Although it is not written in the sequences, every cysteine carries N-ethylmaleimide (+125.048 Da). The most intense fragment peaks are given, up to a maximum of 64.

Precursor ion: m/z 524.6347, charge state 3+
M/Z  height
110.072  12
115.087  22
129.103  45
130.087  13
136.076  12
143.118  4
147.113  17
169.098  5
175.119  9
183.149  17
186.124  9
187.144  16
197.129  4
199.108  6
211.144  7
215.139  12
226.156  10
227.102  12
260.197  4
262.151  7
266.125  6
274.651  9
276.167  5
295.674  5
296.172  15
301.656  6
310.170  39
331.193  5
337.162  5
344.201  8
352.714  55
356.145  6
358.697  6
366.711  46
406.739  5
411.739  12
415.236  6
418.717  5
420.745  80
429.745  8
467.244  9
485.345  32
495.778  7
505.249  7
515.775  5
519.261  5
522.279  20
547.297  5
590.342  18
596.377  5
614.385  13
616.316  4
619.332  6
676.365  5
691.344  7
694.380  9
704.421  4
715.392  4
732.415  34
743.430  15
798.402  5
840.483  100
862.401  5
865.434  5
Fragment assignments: 110.07 [Imm-H], 129.10 [y(1)-H2O], 130.09 [y(1)-NH3], 147.11 [y(1)], 169.10 [b(2)-NH3], 183.15 [internal PI-CO], 186.12 [b(2)], 199.11 [internal PE-CO], 211.14 [internal PI], 226.16 [internal PK], 227.10 [internal PE], 260.20 [y(2)], 266.13 [internal HQ], 301.66 [b(6)-NH3^2], 310.17 [b(6)^2], 337.16 [internal HQA], 356.15 [internal PEE], 366.71 [b(7)^2], 411.74 [y(7)-H2O^2], 415.24 [b(8)^2], 420.75 [y(7)^2], 485.35 [y(4)], 505.25 [b(5)-NH3], 522.28 [b(5)], 596.38 [y(5)-H2O], 614.39 [y(5)], 619.33 [b(6)], 694.38 [internal PEEPKL], 704.42 [a(7)], 715.39 [b(7)-NH3], 732.42 [b(7)], 743.43 [y(6)], 840.48 [y(7)]
Interpretation: GKHQAPIPEEPKLK (99%)
Modified residues: none; Molecular formula: C71H118N20O20; Precursor mass error: -0.5 ppm; Residues the ladder does not order: G1-K2, H3-A5, P11-K12

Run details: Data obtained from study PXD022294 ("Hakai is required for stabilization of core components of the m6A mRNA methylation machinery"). Source species: Drosophila melanogaster. Proteolysis was carried out with trypsin. Mass spectrometer: Q Exactive Plus. Fragmentation method: HCD.